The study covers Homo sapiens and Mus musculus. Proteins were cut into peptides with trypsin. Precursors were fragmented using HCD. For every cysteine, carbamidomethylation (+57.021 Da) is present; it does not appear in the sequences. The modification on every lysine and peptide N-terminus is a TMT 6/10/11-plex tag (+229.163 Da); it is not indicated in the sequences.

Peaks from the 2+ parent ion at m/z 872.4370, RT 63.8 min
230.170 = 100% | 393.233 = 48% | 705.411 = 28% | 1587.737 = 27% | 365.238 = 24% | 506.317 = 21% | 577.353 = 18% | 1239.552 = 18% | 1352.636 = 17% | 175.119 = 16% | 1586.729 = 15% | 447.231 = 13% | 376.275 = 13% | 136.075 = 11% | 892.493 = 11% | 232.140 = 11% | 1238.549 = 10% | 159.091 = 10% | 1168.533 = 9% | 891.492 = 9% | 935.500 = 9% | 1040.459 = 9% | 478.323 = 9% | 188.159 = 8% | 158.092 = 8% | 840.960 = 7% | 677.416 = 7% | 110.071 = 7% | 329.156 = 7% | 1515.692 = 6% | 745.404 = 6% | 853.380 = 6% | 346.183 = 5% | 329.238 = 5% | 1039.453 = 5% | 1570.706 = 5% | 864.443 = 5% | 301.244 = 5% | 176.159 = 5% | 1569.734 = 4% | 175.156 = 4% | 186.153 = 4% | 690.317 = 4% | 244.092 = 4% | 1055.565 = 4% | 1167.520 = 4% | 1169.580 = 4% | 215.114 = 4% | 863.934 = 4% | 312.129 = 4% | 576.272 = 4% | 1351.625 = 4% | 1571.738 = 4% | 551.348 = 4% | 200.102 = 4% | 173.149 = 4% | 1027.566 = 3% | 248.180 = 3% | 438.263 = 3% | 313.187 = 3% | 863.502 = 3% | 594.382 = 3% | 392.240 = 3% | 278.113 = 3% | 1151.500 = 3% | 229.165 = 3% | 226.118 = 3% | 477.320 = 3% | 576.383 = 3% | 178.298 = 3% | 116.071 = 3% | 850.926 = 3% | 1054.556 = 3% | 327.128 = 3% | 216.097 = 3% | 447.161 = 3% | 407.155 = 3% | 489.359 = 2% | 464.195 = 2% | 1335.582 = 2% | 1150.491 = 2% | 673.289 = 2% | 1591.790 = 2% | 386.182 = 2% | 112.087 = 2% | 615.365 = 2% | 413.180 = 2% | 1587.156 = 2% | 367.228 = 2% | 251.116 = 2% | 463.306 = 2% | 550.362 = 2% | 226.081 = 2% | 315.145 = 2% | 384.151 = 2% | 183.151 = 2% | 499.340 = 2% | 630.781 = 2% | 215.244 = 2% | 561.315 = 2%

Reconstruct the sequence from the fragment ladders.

Precursor neutral mass is 1742.859 Da (m/z 872.4370, charge state 2+).

The y-ion series, read from the C-terminus, with a start of 19.018 (water plus a proton):
y1 175.119: +156.101 = R
y2 232.140: +57.021 = G
y3 346.183: +114.043 = N
y4 447.231: +101.048 = T
y5 576.272: +129.041 = E
y6 690.317: +114.045 = N
y7 853.380: +163.063 = Y
y8 1039.453: +186.073 = W
y9 1167.520: +128.067 = Q
y10 1238.549: +71.029 = A
y11 1351.625: +113.076 = L/I
Intact peptide (MH+) less the final y ion: 392.24 = Y with the terminal +229.16

For the b series, read from the N-terminus and start from a proton (1.007):
b1 393.233: +392.226 = Y with the terminal +229.16
b2 506.317: +113.084 = L/I
b3 577.353: +71.036 = A
b4 705.411: +128.058 = Q
b5 891.492: +186.081 = W
b6 1054.556: +163.064 = Y
b? 1569.734: +515.178 = an unread stretch
Delta (MH+ - H2O - last b): 156.12 = R

Match: YLAQWYNETNGR, calculated mass 1742.858 Da. The steps do not tell L from I, so the letters chosen there are not shown by the ladders.

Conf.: 99%
Matched peaks:
230.170: cleaved tag
393.233: b1
705.411: b4
365.238: a1
506.317: b2
577.353: b3
175.119: y1
447.231: y4
136.075: imm. Y
232.140: y2
1238.549: y10
159.091: imm. W
891.492: b5
478.323: a2
158.092: y1-NH3
677.416: a4
329.156: y3-NH3
853.380: y7
346.183: y3
1039.453: y8
1569.734: b11
690.317: y6
244.092: int. NE
1167.520: y9
215.114: y2-NH3
576.272: y5
1351.625: y11
200.102: int. AQ
313.187: int. LAQ
863.502: a5
278.113: int. YN
1151.500: y9-NH3 13C
1054.556: b6
216.097: int. TN
407.155: int. YNE
464.195: int. WYN
1150.491: y9-NH3
673.289: y6-NH3
386.182: int. AQW
112.087: imm. R-NH3
226.081: int. NE-H2O
315.145: int. QW